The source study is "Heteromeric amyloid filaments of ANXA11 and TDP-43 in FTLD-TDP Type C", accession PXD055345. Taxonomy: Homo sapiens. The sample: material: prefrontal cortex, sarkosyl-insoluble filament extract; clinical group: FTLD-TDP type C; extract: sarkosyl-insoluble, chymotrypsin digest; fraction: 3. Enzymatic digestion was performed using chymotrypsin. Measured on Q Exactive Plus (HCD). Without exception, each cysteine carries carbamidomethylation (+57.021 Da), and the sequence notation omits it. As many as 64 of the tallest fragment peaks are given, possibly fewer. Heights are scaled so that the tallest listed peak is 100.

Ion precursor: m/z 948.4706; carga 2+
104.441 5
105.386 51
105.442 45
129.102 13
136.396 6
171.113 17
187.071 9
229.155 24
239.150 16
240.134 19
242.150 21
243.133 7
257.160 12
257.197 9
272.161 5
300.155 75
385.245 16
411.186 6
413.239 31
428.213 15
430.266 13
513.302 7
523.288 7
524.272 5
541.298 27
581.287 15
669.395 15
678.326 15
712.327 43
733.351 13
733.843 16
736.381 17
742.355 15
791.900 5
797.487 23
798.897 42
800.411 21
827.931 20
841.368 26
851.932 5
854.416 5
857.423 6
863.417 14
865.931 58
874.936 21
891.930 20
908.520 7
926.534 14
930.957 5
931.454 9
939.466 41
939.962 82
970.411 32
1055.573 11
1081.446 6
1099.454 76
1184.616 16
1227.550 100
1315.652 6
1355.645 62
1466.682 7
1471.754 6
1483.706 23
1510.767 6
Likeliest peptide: LGELQKKEEEMRQMF (99%)
Modified residues: none
Monoisotopic mass: 1894.9281 Da
Mass error: -0.8 ppm
Matched intensity: 81%
Cleavages seen: 14 of 14
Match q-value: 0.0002
Order taken from the database: none
Fragment annotation: 581.287 y4; 712.327 y5; 841.368 y6; 970.411 y7; 1099.454 y8; 1227.550 y9; 1355.645 y10; 678.326 y10^2+; 1483.706 y11; 742.355 y11^2+; 798.897 y12^2+; 863.417 y13^2+; 891.930 y14^2+; 171.113 b2; 300.155 b3; 413.239 b4; 541.298 b5; 669.395 b6; 797.487 b7; 926.534 b8; 1055.573 b9; 1184.616 b10; 1315.652 b11; 1471.754 b12; 736.381 b12^2+; 800.411 b13^2+; 865.931 b14^2+; 1081.446 y8-H2O; 1466.682 y11-NH3; 733.351 y11-H2O^2+; 733.843 y11-NH3^2+; 854.416 y13-H2O^2+; 523.288 b5-H2O; 524.272 b5-NH3; 908.520 b8-H2O; 791.900 b13-NH3^2+; 857.423 b14-NH3^2+; 272.161 a3; 385.245 a4; 513.302 a5; 939.466 precursor-H2O^2+; 939.962 precursor-NH3^2+; 187.071 int. GE; 242.150 int. LQ; 243.133 int. EL; 257.160 int. QK; 257.197 int. KK; 428.213 int. GELQ